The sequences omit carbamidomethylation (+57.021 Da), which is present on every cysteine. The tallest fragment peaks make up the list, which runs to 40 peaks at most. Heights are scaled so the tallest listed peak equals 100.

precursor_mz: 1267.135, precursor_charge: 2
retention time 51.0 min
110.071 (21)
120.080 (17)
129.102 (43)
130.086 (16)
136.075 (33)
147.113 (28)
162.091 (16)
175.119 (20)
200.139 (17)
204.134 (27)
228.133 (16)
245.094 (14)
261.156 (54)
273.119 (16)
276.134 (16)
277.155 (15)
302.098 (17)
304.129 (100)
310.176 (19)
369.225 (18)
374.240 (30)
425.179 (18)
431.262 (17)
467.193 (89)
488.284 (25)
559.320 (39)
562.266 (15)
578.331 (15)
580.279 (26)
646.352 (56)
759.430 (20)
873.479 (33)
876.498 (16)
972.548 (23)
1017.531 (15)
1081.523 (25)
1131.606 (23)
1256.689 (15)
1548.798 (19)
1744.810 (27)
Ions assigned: 147.113 -> y_1 +K | 204.134 -> y_2 +G | 261.156 -> y_3 +G | 374.240 -> y_4 +I | 488.284 -> y_5 +N | 559.320 -> y_6 +A | 646.352 -> y_7 +S | 759.430 -> y_8 +I | 873.479 -> y_9 +N | 972.548 -> y_10 +V | 1256.689 -> y_13 +GNI | 1548.798 -> y_15 +YE | 304.129 -> b_2 +(ac)-FN | 467.193 -> b_3 +Y | 580.279 -> b_4 +I | 129.102 -> y_1-H2O | 130.086 -> y_1-NH3 | 562.266 -> b_4-H2O | 162.091 -> a_1 | 276.134 -> a_2 | 200.139 -> int. NI-CO | 228.133 -> int. NI | 273.119 -> int. SAN | 277.155 -> int. YI | 120.080 -> imm(F) | 136.075 -> imm(Y)
Candidate peptides:
  (ac)-FNYIYNKYEGNIVNISANIGGK (highly likely, 85%)
Calculated monoisotopic mass: 2532.2649 Da
Bonds covered: 15 of 21
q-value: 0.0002
Stretches of unproven order: F1-N2, Y5-K7, Y8-E9, G10-I12

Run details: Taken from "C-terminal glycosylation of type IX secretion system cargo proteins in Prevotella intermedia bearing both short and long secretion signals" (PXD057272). The analysed material came from Prevotella intermedia ATCC 25611 = DSM 20706. The sample: strain: ATCC 25611; medium: brain-heart infusion and tryptic soy broth with hemin, vitamin K and cysteine; time: 24 h growth. Digestion enzyme: trypsin. Acquired on Orbitrap Fusion Lumos.